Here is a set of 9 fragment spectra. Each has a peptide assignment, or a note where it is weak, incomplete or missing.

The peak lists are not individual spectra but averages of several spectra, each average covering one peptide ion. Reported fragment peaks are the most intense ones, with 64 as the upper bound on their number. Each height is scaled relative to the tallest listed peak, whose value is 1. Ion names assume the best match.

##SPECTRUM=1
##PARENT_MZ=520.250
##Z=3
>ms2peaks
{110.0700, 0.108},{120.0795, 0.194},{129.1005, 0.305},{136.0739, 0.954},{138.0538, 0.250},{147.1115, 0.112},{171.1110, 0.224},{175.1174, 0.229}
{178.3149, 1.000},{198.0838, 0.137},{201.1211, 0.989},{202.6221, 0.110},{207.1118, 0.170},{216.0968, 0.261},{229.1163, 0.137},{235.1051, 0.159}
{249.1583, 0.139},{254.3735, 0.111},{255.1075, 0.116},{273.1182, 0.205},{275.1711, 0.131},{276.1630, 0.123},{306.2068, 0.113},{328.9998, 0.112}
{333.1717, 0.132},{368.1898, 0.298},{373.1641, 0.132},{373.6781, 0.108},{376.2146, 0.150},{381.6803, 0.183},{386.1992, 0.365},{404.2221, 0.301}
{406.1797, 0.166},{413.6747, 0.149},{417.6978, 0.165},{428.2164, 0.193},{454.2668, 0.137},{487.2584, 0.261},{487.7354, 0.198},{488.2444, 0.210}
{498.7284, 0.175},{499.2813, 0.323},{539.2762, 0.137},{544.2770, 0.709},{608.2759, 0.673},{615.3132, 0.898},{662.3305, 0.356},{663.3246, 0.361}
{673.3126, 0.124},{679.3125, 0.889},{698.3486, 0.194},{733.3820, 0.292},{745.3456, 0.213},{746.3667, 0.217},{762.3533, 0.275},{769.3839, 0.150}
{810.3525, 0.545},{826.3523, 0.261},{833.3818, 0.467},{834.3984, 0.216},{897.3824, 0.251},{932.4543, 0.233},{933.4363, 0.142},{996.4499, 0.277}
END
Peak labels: {"175.1174": "y1", "276.1630": "y2", "404.2221": "y3", "608.2759": "y5", "679.3125": "y6", "826.3523": "y7", "413.6747": "y7^2+", "897.3824": "y8", "171.1110": "b2", "386.1992": "b4", "499.2813": "b5", "733.3820": "b7", "487.2584": "y4-CH4SO", "544.2770": "y5-CH4SO", "615.3132": "y6-CH4SO", "762.3533": "y7-CH4SO", "381.6803": "y7-CH4SO^2+", "833.3818": "y8-CH4SO", "996.4499": "y9-CH4SO", "368.1898": "b4-H2O", "933.4363": "b9-H2O", "255.1075": "int GSQ-H2O", "273.1182": "int GSQ", "136.0739": "Y immonium", "834.3984": "y8-CH4SO M+1"}
Shortlist:
* LGSQIYAM(ox)AGM(ox)QTR, probability 99%
Cleavages seen: 10 of 13

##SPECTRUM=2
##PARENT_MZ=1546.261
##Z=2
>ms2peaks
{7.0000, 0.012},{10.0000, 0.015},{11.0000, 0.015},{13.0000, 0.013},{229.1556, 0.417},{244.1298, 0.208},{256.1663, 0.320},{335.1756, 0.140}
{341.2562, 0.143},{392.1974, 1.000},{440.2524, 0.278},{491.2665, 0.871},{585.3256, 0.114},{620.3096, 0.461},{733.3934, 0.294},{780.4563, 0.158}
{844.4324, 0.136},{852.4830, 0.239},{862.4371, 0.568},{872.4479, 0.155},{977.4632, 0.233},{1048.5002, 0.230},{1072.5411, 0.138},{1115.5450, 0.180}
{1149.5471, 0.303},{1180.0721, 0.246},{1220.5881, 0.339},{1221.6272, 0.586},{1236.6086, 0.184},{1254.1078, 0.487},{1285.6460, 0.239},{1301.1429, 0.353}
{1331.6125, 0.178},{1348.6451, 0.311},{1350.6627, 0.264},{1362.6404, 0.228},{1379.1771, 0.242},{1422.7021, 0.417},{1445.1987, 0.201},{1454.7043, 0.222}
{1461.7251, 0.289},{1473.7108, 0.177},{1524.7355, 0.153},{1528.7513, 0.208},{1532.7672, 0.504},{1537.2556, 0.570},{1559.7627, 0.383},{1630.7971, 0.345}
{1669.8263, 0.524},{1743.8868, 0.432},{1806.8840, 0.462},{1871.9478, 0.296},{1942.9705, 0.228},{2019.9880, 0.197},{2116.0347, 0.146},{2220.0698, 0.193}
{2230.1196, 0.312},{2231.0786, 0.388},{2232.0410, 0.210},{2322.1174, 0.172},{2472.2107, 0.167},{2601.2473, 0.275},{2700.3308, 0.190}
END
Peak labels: {"335.1756": "y3", "392.1974": "y4", "491.2665": "y5", "620.3096": "y6", "733.3934": "y7", "862.4371": "y8", "977.4632": "y9", "1048.5002": "y10", "1149.5471": "y11", "1220.5881": "y12", "1348.6451": "y13", "1461.7251": "y14", "1532.7672": "y15", "1669.8263": "y16", "1806.8840": "y17", "2019.9880": "y19", "2220.0698": "y21", "1254.1078": "y23^2+", "256.1663": "b3", "585.3256": "b6", "872.4479": "b8", "1072.5411": "b10", "1285.6460": "b12", "1422.7021": "b13", "1559.7627": "b14", "1630.7971": "b15", "1743.8868": "b16", "1871.9478": "b17", "1942.9705": "b18", "1115.5450": "b21^2+", "1180.0721": "b22^2+", "2472.2107": "b23", "1236.6086": "b23^2+", "2601.2473": "b24", "1301.1429": "b24^2+", "2700.3308": "b25", "1350.6627": "b25^2+", "1379.1771": "b26^2+", "844.4324": "y8-H2O", "1331.6125": "y13-NH3", "1445.1987": "y27-H2O^2+", "1537.2556": "parent-H2O^2+", "244.1298": "int ATA"}
Shortlist:
* LAAITDWTAENVHHAIQATADELEVGMGK, probability 99%
Cleavages seen: 19 of 28

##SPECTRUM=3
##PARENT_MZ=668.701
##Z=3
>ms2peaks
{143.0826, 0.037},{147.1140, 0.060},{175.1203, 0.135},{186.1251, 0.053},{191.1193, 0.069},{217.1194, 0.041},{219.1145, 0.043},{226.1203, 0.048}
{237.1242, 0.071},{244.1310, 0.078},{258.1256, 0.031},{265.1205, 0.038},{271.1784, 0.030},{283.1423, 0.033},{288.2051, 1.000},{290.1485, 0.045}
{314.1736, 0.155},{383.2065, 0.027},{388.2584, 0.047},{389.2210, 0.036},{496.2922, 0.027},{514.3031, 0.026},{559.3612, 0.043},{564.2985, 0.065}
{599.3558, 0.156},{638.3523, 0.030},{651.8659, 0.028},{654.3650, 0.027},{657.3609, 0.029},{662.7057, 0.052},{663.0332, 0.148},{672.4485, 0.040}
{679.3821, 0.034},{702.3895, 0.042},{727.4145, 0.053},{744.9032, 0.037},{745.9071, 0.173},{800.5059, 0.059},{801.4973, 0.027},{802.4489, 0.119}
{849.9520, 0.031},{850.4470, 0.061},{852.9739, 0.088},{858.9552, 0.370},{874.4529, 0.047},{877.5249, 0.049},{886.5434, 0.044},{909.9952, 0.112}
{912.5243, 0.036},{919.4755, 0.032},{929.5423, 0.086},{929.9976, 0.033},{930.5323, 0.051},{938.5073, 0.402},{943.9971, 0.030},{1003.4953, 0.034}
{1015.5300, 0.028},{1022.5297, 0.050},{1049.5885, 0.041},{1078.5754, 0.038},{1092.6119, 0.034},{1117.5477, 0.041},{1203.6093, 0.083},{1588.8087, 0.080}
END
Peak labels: {"175.1203": "y1", "288.2051": "y2", "679.3821": "y5", "877.5249": "y7", "651.8659": "y11^2+", "745.9071": "y13^2+", "802.4489": "y14^2+", "852.9739": "y15^2+", "909.9952": "y16^2+", "938.5073": "y17^2+", "186.1251": "b2", "514.3031": "b5", "702.3895": "b7", "564.2985": "b11^2+", "744.9032": "b14^2+", "858.9552": "b16^2+", "271.1784": "y2-NH3", "929.9976": "y17-NH3^2+", "283.1423": "b3-NH3", "383.2065": "b4-H2O", "496.2922": "b5-H2O", "654.3650": "b13-H2O^2+", "849.9520": "b16-H2O^2+", "850.4470": "b16-NH3^2+", "662.7057": "parent-H2O^3+", "663.0332": "parent-NH3^3+", "314.1736": "int DVV"}
Shortlist:
* KGNTISTPRGDVVYLDLR, probability 99%
Cleavages seen: 11 of 17

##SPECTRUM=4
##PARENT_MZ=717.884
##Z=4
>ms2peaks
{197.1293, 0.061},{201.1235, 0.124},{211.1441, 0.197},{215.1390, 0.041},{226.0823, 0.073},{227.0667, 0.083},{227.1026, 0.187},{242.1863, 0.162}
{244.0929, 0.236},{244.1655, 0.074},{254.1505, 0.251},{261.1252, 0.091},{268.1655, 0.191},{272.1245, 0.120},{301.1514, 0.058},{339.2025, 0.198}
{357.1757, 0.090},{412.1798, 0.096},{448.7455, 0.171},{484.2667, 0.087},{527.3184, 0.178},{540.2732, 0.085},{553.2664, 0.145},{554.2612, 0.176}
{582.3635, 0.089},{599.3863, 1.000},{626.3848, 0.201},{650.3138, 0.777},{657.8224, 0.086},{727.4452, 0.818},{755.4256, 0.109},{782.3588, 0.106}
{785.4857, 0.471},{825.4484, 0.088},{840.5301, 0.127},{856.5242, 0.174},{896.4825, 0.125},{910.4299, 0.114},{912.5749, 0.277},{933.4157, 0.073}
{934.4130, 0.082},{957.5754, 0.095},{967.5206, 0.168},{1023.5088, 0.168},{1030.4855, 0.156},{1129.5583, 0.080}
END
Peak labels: {"599.3863": "y5", "785.4857": "y7", "856.5242": "y8", "957.5754": "y9", "242.1863": "b2", "527.3184": "b5", "626.3848": "b6", "755.4256": "b7", "1030.4855": "b9", "1129.5583": "b10", "657.8224": "b12^2+", "582.3635": "y5-NH3", "339.2025": "b3-H2O", "272.1245": "int GVD"}
Shortlist:
* KLDAVVEDC(cam)VNAVGVDLNTASVPLLTR, probability 90%
Cleavages seen: 11 of 26

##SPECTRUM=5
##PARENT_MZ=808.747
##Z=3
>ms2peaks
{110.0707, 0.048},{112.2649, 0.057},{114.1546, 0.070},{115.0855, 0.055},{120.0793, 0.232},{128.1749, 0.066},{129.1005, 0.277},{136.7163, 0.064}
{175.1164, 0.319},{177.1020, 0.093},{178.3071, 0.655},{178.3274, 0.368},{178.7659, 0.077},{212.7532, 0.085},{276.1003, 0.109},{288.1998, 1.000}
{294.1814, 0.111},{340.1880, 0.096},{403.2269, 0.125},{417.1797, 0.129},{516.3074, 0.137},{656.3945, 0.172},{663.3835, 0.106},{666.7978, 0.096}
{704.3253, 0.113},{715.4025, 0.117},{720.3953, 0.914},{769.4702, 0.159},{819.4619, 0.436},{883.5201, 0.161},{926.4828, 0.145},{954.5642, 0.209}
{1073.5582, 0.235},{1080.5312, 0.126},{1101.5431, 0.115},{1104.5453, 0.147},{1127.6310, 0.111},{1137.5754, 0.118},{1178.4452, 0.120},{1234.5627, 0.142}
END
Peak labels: {"175.1164": "y1", "288.1998": "y2", "403.2269": "y3", "516.3074": "y4", "663.3835": "y5", "720.3953": "y6", "819.4619": "y7", "1080.5312": "y9", "1137.5754": "y10", "656.3945": "b6", "769.4702": "b7", "883.5201": "b8", "954.5642": "b9", "1073.5582": "y10-CH4SO", "276.1003": "int AM(ox)G", "120.0793": "F immonium"}
Shortlist:
* KITLEALNAM(ox)GEGNM(ox)VGFLDIR, probability 99%
Cleavages seen: 13 of 21

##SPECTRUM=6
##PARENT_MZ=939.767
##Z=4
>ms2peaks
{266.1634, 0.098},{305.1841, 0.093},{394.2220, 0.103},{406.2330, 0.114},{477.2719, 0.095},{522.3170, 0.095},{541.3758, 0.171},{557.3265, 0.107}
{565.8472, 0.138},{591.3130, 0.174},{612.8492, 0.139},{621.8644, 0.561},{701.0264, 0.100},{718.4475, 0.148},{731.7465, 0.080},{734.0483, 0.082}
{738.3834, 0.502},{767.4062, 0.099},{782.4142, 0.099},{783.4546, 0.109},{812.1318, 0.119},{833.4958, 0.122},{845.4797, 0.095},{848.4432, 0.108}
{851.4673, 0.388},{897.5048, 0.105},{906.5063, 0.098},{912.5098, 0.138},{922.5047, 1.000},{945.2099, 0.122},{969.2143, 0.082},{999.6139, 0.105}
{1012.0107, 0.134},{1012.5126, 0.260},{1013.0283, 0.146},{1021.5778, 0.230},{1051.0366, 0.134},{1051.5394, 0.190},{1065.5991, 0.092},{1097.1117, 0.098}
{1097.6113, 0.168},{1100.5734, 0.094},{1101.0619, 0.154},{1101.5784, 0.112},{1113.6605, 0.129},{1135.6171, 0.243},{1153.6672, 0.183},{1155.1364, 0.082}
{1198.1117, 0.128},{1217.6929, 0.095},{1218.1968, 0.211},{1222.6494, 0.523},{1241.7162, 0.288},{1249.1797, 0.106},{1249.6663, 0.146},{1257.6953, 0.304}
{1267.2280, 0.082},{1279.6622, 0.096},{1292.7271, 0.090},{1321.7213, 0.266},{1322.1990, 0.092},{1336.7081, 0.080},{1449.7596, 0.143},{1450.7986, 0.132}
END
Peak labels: {"305.1841": "y3", "406.2330": "y4", "477.2719": "y5", "591.3130": "y6", "738.3834": "y7", "851.4673": "y8", "922.5047": "y9", "1021.5778": "y10", "1135.6171": "y11", "1222.6494": "y12", "1321.7213": "y13", "1322.1990": "y26^2+", "266.1634": "b2", "394.2220": "b3", "522.3170": "b4", "718.4475": "b6", "999.6139": "b9", "1113.6605": "b10", "557.3265": "b10^2+", "1241.7162": "b11", "783.4546": "b15^2+", "897.5048": "b17^2+", "1097.1117": "b21^2+", "731.7465": "b21^3+", "1153.6672": "b22^2+", "1218.1968": "b23^2+", "845.4797": "b24^3+", "912.5098": "b26^3+", "969.2143": "b28^3+", "1249.1797": "y25-H2O^2+", "1249.6663": "y25-NH3^2+", "612.8492": "b11-NH3^2+", "1097.6113": "b21^2+ M+1"}
Shortlist:
* KHQKPVPALNQPGGIVEKEAAIQ(deam)VSNVAIFNATTGK, probability 40%
* KHQKPVPALN(deam)QPGGIVEKEAAIQVSNVAIFNATTGK, probability 30%
* KHQKPVPALNQPGGIVEKEAAIQVSN(deam)VAIFNATTGK, probability 20%
Too few site-determining ions to place the modification firmly.

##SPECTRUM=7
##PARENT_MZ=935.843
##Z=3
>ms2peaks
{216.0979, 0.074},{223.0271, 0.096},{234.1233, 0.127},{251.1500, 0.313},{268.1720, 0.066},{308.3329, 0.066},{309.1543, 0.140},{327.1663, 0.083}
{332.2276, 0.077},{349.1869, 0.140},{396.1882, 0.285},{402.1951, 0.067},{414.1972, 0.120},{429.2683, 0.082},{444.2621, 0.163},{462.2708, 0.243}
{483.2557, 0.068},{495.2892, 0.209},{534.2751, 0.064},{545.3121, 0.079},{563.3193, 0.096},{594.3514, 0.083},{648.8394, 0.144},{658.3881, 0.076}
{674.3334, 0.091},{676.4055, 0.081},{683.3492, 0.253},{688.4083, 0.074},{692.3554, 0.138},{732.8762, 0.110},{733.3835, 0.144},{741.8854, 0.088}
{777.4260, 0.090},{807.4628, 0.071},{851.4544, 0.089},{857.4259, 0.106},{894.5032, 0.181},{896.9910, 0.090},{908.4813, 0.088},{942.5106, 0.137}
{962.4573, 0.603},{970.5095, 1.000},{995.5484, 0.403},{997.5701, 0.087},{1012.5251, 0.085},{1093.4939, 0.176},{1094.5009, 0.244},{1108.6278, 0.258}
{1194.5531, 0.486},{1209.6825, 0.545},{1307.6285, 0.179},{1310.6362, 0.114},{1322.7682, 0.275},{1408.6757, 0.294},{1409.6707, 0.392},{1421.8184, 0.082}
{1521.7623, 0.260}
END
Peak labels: {"332.2276": "y3", "495.2892": "y4", "594.3514": "y5", "807.4628": "y7", "894.5032": "y8", "995.5484": "y9", "1108.6278": "y10", "1209.6825": "y11", "1322.7682": "y12", "1421.8184": "y13", "251.1500": "b2", "857.4259": "b7", "970.5095": "b8", "534.2751": "b9^2+", "676.4055": "y6-NH3", "733.3835": "b13-H2O^2+", "896.9910": "b16-H2O^2+", "942.5106": "a8", "349.1869": "int YGK", "402.1951": "int TSNV", "429.2683": "int LTIT"}
Shortlist:
* LHTYRDAIPTQ(deam)SVLTITSNVVYGKK, probability 95%
* LHTYRDAIPTQSVLTITSN(deam)VVYGKK, probability 5%
Too few site-determining ions to place the modification firmly.
Cleavages seen: 14 of 24

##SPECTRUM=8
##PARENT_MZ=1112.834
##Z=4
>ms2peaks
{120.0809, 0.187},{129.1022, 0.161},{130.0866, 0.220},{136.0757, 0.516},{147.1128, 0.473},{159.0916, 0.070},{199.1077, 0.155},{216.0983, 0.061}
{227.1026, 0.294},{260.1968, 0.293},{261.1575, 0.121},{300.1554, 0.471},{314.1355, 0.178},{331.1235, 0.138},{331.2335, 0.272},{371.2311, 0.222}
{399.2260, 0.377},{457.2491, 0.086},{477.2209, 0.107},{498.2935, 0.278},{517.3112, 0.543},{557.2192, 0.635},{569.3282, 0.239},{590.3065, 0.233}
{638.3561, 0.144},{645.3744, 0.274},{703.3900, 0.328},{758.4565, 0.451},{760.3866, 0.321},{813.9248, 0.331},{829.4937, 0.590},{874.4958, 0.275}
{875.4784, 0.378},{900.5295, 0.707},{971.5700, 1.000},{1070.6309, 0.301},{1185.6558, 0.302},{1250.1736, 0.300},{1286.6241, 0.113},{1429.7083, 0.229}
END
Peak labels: {"147.1128": "y1", "260.1968": "y2", "331.2335": "y3", "517.3112": "y4", "645.3744": "y5", "758.4565": "y6", "829.4937": "y7", "900.5295": "y8", "971.5700": "y9", "1070.6309": "y10", "1185.6558": "y11", "813.9248": "y15^2+", "1250.1736": "y25^2+", "300.1554": "b3", "399.2260": "b4", "498.2935": "b5", "569.3282": "b6", "129.1022": "y1-H2O", "130.0866": "y1-NH3", "638.3561": "b7-H2O", "371.2311": "a4", "199.1077": "int PE-CO", "216.0983": "int SQ", "227.1026": "int PE", "261.1575": "int IF", "314.1355": "int PES", "331.1235": "int SQD", "477.2209": "int PGGHGA", "557.2192": "int PESQD", "120.0809": "F immonium", "136.0757": "Y immonium", "159.0916": "W immonium"}
Shortlist:
* LADVVASLNADSEYAAIFVPGGHGALIGLPESQDVAAALQWAIK, probability 90%
Cleavages seen: 17 of 43

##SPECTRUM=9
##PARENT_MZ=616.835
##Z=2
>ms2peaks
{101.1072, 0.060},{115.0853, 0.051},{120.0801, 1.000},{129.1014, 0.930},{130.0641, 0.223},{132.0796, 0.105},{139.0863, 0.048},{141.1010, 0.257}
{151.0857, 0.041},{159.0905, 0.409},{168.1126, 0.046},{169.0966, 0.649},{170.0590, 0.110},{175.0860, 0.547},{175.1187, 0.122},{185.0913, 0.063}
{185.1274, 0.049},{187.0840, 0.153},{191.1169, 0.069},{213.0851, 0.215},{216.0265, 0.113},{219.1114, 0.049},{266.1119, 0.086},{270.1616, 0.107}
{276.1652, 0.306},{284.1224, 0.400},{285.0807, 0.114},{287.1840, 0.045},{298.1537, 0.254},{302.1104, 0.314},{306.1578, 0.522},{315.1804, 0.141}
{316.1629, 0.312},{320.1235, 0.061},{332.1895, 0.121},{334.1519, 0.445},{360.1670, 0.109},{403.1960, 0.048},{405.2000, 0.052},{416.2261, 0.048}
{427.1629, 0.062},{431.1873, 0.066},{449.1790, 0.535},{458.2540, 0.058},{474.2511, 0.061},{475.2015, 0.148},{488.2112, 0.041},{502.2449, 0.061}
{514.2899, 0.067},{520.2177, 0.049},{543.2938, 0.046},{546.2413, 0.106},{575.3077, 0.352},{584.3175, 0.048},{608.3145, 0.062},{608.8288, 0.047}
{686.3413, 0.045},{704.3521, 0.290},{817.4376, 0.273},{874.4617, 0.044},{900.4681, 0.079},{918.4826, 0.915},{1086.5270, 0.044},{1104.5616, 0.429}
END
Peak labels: {"175.1187": "y1", "276.1652": "y2", "575.3077": "y5", "704.3521": "y6", "817.4376": "y7", "918.4826": "y8", "1104.5616": "y9", "315.1804": "b2", "416.2261": "b3", "686.3413": "y6-H2O", "900.4681": "y8-H2O", "298.1537": "b2-NH3", "101.1072": "a1", "287.1840": "a2", "608.3145": "parent-NH3^2+", "159.0905": "W immonium"}
Shortlist:
* KWTLEGIETR, probability 99%
Cleavages seen: 7 of 9

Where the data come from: In terms of species, the sample is from Escherichia coli. The fragmentation method was HCD.